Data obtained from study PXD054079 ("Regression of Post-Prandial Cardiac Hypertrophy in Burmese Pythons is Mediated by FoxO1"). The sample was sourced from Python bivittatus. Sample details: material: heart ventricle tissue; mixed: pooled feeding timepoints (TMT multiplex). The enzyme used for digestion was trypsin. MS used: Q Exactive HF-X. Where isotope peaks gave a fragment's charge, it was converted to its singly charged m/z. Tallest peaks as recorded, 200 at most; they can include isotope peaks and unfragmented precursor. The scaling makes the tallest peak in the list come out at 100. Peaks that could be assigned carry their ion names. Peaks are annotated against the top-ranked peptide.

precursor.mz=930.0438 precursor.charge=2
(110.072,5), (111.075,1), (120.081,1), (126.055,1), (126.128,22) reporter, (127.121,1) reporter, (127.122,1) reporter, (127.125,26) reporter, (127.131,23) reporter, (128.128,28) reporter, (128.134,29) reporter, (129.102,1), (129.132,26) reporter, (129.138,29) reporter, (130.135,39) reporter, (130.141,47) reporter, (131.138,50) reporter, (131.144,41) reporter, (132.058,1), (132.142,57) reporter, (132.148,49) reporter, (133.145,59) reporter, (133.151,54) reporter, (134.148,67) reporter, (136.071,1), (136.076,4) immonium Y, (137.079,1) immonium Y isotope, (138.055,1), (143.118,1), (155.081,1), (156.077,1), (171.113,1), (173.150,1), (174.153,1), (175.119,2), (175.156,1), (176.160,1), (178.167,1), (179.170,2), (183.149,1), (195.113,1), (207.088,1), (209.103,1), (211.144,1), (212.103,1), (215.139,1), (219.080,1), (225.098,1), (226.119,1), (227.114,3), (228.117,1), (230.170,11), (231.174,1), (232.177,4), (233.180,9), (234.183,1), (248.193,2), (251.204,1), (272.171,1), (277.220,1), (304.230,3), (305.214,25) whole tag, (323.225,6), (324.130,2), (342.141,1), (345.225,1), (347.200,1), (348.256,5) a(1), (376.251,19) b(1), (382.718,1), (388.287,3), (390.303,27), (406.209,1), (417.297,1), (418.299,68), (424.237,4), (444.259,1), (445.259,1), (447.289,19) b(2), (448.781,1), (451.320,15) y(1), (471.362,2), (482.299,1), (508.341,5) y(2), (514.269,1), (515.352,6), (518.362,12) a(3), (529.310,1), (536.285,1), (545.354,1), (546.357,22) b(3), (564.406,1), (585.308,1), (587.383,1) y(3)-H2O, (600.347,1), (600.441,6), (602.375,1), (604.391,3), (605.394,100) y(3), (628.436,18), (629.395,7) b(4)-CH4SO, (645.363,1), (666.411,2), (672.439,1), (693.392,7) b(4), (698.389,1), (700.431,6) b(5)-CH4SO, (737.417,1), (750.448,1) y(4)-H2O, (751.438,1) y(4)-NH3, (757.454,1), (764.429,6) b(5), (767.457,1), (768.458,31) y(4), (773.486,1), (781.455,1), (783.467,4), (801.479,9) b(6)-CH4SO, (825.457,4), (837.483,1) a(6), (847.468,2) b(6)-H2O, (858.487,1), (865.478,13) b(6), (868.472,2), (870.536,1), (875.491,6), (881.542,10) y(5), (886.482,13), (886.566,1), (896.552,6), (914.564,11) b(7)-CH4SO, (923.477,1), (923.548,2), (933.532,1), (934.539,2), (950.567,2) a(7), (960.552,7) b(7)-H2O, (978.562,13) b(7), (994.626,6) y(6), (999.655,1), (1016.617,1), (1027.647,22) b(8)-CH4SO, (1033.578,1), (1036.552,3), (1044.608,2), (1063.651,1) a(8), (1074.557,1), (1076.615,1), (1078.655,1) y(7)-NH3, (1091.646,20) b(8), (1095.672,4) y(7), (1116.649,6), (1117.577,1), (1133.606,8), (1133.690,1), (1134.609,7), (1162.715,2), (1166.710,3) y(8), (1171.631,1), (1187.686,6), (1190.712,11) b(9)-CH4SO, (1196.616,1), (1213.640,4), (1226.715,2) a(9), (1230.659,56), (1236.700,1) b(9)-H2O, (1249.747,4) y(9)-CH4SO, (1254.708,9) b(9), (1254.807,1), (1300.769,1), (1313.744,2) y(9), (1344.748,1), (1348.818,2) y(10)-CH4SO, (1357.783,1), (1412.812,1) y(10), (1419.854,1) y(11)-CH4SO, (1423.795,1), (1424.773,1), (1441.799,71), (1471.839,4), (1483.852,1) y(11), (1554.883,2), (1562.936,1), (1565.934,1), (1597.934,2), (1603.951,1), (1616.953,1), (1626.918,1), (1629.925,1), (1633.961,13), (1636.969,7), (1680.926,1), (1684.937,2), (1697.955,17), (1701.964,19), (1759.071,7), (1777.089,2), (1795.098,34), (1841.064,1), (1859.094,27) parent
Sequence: (tmtpro)-AAVM(ox)ATLLYPGK(tmtpro) (90%)
Modifications: a TMTpro tag on the N-terminus, oxidation on M4 and a TMTpro tag on K12
Calculated monoisotopic mass: 1858.0883 Da
Error: -8.2 ppm